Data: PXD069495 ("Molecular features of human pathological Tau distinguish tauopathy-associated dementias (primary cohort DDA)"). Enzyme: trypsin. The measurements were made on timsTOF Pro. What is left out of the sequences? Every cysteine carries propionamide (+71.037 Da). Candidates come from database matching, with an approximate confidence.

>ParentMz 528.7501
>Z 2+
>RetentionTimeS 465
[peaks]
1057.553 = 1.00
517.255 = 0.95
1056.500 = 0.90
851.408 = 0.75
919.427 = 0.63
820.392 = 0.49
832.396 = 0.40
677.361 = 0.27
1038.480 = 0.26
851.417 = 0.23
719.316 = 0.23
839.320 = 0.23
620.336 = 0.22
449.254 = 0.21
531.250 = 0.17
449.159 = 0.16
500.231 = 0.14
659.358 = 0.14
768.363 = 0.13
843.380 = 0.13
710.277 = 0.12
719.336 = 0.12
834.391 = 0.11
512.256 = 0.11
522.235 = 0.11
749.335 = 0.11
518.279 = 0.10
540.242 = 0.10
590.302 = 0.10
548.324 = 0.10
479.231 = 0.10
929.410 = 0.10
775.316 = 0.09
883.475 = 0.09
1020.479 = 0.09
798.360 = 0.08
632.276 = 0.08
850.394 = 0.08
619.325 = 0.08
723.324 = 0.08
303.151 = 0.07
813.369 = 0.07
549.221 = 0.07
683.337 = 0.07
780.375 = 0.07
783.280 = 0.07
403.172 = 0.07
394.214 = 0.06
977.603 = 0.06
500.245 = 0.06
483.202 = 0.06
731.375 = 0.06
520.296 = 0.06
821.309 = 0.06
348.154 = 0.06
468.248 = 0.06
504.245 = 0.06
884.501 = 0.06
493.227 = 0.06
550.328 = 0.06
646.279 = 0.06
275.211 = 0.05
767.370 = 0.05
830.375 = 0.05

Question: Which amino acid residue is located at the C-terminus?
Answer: The residue is arginine (R).

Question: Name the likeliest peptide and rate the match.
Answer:
1. HSLSDPNMR (99%)

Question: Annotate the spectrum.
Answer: 517.255 y4 | 919.427 y8 | 832.396 y7 | 719.316 y6 | 500.231 y4-17 | 522.235 b5-18 | 540.242 b5 | 632.276 y5 | 403.172 y3-17